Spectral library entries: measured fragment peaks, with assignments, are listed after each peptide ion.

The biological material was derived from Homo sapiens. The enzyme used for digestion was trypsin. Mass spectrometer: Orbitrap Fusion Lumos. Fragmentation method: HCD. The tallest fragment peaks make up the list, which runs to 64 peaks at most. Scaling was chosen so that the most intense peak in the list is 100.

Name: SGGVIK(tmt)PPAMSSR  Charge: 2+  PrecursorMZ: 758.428
```text
110.36=3
116.07=3
136.08=3
141.94=3
175.12=14 [y1]
178.32=16
178.34=4
202.08=13 [b3]
230.17=64 [whole tag]
269.16=3
273.16=20 [a4]
301.15=16 [b4]
313.24=6
330.27=3
332.16=5 [y3-NH3]
369.20=4
376.27=4
386.26=10
397.19=7 [internal-PPAM]
455.32=4 [internal-K(tmt)P]
499.35=4
544.36=6
551.82=16 [y8++]
588.28=5
589.26=6
608.36=13 [y9++]
648.31=13 [y6]
657.89=4 [y10++]
685.33=7
686.40=5 [y11++]
694.33=7
710.33=5
714.91=4 [y12++]
727.35=7
728.34=28 [y7-NH3]
741.43=6
743.50=15 [a6]
745.37=100 [y7]
749.43=15 [prec-H2O++]
749.95=8
770.48=4
771.49=62 [b6]
928.53=4
1085.60=4 [y8-NH3]
1102.62=20 [y8]
1215.70=11 [y9]
1286.69=8
1341.71=6
1357.73=8
1358.72=46
1360.74=5
1361.73=32
1400.74=4
1490.93=3
```
Match confidence: 99%

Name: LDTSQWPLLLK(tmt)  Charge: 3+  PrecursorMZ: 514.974
```text
110.07=4
120.08=9
136.08=7
157.13=3
159.09=18 [immonium W]
178.33=9
183.11=5
183.15=11 [internal-PL-CO]
192.10=11
199.18=5
201.12=7 [a2]
211.14=9 [internal-PL]
216.10=5 [internal-SQ]
217.08=4 [internal-DT]
229.12=8 [b2]
230.17=24 [whole tag]
237.12=9
241.08=3
265.12=3
289.12=31
307.13=6
317.15=3 [internal-TSQ]
324.23=4 [internal-PLL]
334.14=5
343.25=4
360.16=16
360.70=12
361.20=15
374.70=3
375.27=3
376.28=88 [y1]
378.17=3
397.22=3 [internal-WPL]
400.70=3
406.79=3 [y5++]
414.16=4
414.29=5
442.32=4
487.30=4
488.36=3
489.36=100 [y2]
527.25=3 [b5-H2O]
529.36=6
541.39=4
542.40=4
545.25=5 [b5]
602.44=50 [y3]
618.25=3
652.42=20
658.40=10
689.37=7
703.34=3 [a6]
713.33=5 [b6-H2O]
715.53=15 [y4]
723.46=6
731.34=10 [b6]
770.50=4
787.44=19
802.45=6
812.58=23 [y5]
828.39=6 [b7]
830.48=3
858.48=17
915.51=3
```
Match confidence: 99%

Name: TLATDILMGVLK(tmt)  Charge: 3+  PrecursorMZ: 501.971
```text
110.07=4
120.08=18
136.08=8
155.08=4
169.13=4
175.12=3
178.31=7
178.33=16
187.14=46 [a2]
189.07=3 [internal-MG]
197.13=3 [b2-H2O]
199.18=3 [internal-IL-CO]
201.12=6 [internal-DI-CO]
212.10=4
215.14=14 [b2]
217.08=3 [internal-TD]
217.14=4
227.18=3 [internal-IL]
229.12=3 [internal-DI]
230.17=35 [whole tag]
245.18=3 [y2++]
268.17=3 [b3-H2O]
270.11=8 [internal-ATD-H2O]
286.18=6 [b3]
288.12=5 [internal-ATD]
312.15=3 [internal-TDI-H2O]
317.20=3
330.17=4 [internal-TDI]
373.21=3
375.28=3
376.28=78 [y1]
386.26=3
395.25=13
395.75=41
401.20=10 [internal-LATD]
401.28=3
430.29=3
433.30=6
451.79=3
452.29=11
463.31=4
466.23=4
473.29=3
484.24=8 [b5-H2O]
486.29=4
487.83=7
489.36=100 [y2]
514.29=6
530.32=3
541.39=3
576.39=3
579.31=4
587.34=3 [a6]
588.43=10 [y3]
597.32=14 [b6-H2O]
615.33=9 [b6]
616.35=5
645.45=51 [y4]
670.41=3
710.41=4 [b7-H2O]
728.41=5 [b7]
776.49=17 [y5]
802.41=6
889.57=5 [y6]
```
Match confidence: 99%

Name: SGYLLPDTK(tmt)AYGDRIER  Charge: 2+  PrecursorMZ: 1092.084
```text
121.34=6
121.35=6
125.54=2
134.60=2
136.07=34 [immonium Y]
151.92=2
175.12=29 [y1]
178.32=17
198.40=3
230.17=15 [whole tag]
248.35=3
263.10=6
304.16=6 [y2]
308.12=60 [b3]
343.40=4
376.19=4
393.21=8 [a4]
398.39=3
399.24=5 [y3-H2O]
417.05=3
417.25=14 [y3]
421.21=21 [b4]
513.31=5
534.29=5 [b5]
556.32=11 [y4-NH3]
573.35=35 [y4]
632.35=6
641.35=11
689.39=10
697.39=5
710.40=32 [y10-H2O++]
710.89=24 [b11-H2O++]
719.40=100 [y10++]
747.39=8
768.40=4 [y11-NH3++]
795.42=10
816.44=7 [y12-H2O++]
816.93=14 [y12-NH3++]
825.45=19 [y12++]
851.96=4
865.46=4
872.98=5 [y13-H2O++]
881.99=9 [y13++]
929.52=3 [y14-H2O++]
991.03=5
1005.03=13 [b16++]
1014.04=33
1020.06=4 [y15++]
1061.07=4
1062.07=19
1070.06=7
1071.08=12
1073.51=4
1074.07=7
1074.56=18
1077.54=10
1083.08=78 [prec-H2O++]
1083.82=5
1493.77=11
1589.86=6
1610.83=10 [b13]
1631.87=7 [y12-H2O]
1632.86=13 [y12-NH3]
1649.86=5 [y12]
```
Match confidence: 99%